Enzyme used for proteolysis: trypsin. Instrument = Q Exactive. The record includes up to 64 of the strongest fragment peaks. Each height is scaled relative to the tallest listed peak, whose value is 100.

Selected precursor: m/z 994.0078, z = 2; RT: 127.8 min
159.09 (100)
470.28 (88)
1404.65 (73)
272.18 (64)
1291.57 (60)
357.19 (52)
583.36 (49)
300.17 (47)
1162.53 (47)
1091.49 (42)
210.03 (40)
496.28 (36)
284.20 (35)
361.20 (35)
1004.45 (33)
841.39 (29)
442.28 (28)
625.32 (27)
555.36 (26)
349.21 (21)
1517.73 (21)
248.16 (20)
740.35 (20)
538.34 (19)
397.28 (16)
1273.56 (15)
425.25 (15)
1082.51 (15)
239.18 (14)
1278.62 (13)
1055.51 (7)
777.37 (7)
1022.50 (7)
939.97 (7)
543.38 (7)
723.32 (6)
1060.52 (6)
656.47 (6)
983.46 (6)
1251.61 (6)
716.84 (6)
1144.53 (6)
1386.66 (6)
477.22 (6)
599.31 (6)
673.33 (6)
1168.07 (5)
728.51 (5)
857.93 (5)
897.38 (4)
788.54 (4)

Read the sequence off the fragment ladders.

For precursor m/z 994.0078 and charge 2+: neutral mass 1986.001 Da.

y ladder (C-terminus first), start = water + proton (19.018):
y2 248.16: +229.14 = a gap that could be K + T
y3 349.21: +101.05 = T
y4 496.28: +147.07 = F
y5 625.32: +129.04 = E
y6 740.35: +115.03 = D
y7 841.39: +101.04 = T
y8 1004.45: +163.06 = Y
y9 1091.49: +87.04 = S
y10 1162.53: +71.04 = A
y11 1291.57: +129.04 = E
y12 1404.65: +113.08 = L/I
y13 1517.73: +113.08 = L/I
Interval from the last y ion to the full peptide (MH+): 469.28 = an unassigned stretch

b ladder (N-terminus first), start = proton (1.007):
b 284.20: +283.19 = an unassigned stretch
b 470.28: +186.08 = W
b 583.36: +113.08 = L/I

From these steps alone: {283.19}WLLEASYTDEFT{229.14}. Leu and Ile weigh the same, so both are written L.

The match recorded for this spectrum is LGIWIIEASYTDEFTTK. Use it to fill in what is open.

283.19: LGI, 283.190 by calculation
229.14: TK, 229.143 by calculation
The peptide's calculated mass is 1985.999 Da.

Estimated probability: 99%
Ions assigned: {"248.16": "y2", "349.21": "y3", "496.28": "y4", "625.32": "y5", "740.35": "y6", "841.39": "y7", "1004.45": "y8", "1091.49": "y9", "1162.53": "y10", "1291.57": "y11", "1404.65": "y12", "1517.73": "y13", "284.20": "b3", "470.28": "b4", "583.36": "b5", "723.32": "y6-NH3", "1144.53": "y10-H2O", "1273.56": "y11-H2O", "442.28": "a4", "555.36": "a5", "272.18": "internal-IW-CO", "300.17": "internal-IW", "357.19": "internal-GIW", "159.09": "imm(W)"}